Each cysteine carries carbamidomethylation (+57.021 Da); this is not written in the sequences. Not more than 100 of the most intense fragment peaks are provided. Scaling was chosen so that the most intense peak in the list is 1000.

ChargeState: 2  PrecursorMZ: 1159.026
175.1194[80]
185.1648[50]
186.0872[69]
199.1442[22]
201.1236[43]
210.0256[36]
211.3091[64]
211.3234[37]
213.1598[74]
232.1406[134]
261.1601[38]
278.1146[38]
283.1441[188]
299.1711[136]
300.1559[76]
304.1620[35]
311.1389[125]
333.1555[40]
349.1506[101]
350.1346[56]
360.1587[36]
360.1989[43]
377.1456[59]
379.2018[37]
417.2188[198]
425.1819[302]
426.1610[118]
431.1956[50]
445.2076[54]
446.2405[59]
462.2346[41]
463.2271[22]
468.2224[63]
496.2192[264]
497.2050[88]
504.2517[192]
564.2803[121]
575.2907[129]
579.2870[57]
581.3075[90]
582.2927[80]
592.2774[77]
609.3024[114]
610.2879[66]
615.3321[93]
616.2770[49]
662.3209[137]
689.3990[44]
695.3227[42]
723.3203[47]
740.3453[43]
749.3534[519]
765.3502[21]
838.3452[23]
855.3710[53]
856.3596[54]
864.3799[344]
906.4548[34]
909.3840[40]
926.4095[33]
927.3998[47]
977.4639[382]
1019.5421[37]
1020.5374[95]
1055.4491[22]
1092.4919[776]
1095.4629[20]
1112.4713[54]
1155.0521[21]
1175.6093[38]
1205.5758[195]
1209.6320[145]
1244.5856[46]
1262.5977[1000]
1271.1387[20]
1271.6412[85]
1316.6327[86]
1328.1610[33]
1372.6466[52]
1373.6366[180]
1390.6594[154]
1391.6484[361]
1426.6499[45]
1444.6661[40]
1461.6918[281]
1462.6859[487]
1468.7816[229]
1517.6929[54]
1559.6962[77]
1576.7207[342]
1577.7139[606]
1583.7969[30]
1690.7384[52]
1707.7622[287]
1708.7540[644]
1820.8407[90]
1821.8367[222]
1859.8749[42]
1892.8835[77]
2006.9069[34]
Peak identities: y13 (1262.5977), y11 (1092.4919), y16 iso1 (1577.7139), y8 (749.3534), y15 iso1 (1462.6859), y10 (977.4639), y9 (864.3799), y16 (1576.7207), y17 (1707.7622), y15 (1461.6918), y4 (417.2188), y12 (1205.5758), y5 (504.2517), a2 (283.1441), y14-NH3 (1373.6366), y14 (1390.6594), y7 (662.3209), internal-QGI (299.1711), y2 (232.1406), y6 (575.2907), b2 (311.1389), b3 (426.1610), y18 (1820.8407), b4 (497.2050), a5 (582.2927), y1 (175.1194), y16-NH3 (1559.6962), b5-H2O (592.2774), internal-N[+0.9840]AL (300.1559), internal-QG (186.0872), b5 (610.2879), internal-YN[+0.9840]A (350.1346), b7 (856.3596), b10 (1112.4713), y14-H2O (1372.6466), y17-NH3 (1690.7384), internal-N[+0.9840]ALM (431.1956), b6-H2O (723.3203), b8 (927.3998), y13-H2O (1244.5856), y3 (360.1989), y15-NH3 (1444.6661), b8-H2O (909.3840), internal-LMD (360.1587), y20 (2006.9069), b7-H2O (838.3452), b9 (1055.4491)
Assignment: FYN[+0.9840]ALMDAQGIDLDSSASGQGR (40%) / FYNALMDAQ[+0.9840]GIDLDSSASGQGR (10%)
Too few site-determining ions to place the modification firmly.

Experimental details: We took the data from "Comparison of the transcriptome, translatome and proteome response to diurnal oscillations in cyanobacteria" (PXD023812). Sample origin: Synechocystis sp. PCC 6803 substr. GT-I. Sample conditions: strain: PCC 6803 substrain GT-I; material: cells; medium: BG-11; setting: turbidostat photobioreactor, artificial day-night light regime, 7% CO2. Proteins were subjected to digestion with trypsin. Which instrument and fragmentation? Q Exactive HF and HCD.